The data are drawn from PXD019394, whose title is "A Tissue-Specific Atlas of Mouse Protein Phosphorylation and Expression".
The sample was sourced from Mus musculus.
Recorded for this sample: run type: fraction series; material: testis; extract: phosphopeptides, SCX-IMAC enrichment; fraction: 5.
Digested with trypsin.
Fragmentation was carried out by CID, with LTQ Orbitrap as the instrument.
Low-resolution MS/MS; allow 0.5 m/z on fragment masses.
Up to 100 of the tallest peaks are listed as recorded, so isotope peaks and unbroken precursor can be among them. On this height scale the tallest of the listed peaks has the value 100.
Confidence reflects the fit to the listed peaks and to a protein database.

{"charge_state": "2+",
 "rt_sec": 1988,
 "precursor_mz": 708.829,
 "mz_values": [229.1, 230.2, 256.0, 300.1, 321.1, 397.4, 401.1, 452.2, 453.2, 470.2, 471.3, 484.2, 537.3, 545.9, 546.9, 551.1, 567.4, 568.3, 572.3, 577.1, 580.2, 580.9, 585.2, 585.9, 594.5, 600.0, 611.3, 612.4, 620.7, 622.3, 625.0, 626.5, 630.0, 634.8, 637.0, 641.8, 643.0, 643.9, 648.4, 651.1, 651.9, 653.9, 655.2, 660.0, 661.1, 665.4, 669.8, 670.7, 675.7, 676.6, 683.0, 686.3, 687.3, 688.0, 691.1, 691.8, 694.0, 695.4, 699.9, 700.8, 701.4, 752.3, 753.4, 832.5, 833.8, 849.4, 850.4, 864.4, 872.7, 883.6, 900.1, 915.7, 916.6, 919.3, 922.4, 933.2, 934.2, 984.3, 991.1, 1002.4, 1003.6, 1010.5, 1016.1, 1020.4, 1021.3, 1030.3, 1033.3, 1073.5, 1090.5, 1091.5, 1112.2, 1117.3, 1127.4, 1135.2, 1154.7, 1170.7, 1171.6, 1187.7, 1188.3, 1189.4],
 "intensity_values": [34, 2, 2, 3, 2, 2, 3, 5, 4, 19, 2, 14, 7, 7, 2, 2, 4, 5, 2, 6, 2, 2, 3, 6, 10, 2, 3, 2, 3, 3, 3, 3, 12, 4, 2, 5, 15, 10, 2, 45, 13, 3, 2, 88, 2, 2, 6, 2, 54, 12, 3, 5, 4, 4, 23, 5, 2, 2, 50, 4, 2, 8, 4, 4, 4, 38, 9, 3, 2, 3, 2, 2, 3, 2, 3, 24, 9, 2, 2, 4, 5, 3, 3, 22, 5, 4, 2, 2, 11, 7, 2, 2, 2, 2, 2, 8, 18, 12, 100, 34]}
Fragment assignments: 229.1 y2+, 300.1 y3+, 484.2 y5+, 752.3 y8+, 849.4 y9+, 630.0 y12++, 401.1 b4+, 568.3 b5+, 665.4 b6+, 1020.4 b10+, 1188.3 b12+, 832.5 y9-NH3+, 470.2 b5-H3PO4+, 551.1 b5-NH3+, 922.4 b10-H3PO4+, 1002.4 b10-H2O+, 1090.5 b12-H3PO4+, 594.5 b13-H3PO4++, 660.0 precursor-H3PO4++, 699.9 precursor-H2O++, 471.3 b5-H3PO4+ iso1, 753.4 y8+ iso1, 850.4 y9+ iso1, 1021.3 b10+ iso1, 1091.5 b12-H3PO4+ iso1, 1189.4 b12+ iso1
Possible peptides:
1. ASKNS(+79.97)PPGNSPAPL	near certain, 98%
Molecular formula: C57H94N17O23P
Monoisotopic mass: 1415.6446 Da
Matched intensity: 53%
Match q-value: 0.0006
Protein match: Isoform 2 of Retrotransposon-derived protein PEG10 (Peg10, Q7TN75-2)
Residues: 363-376
Taxon: Mus musculus
Residues the ladder does not order: A1-S2, K3-N4, P7-N9, P13-L14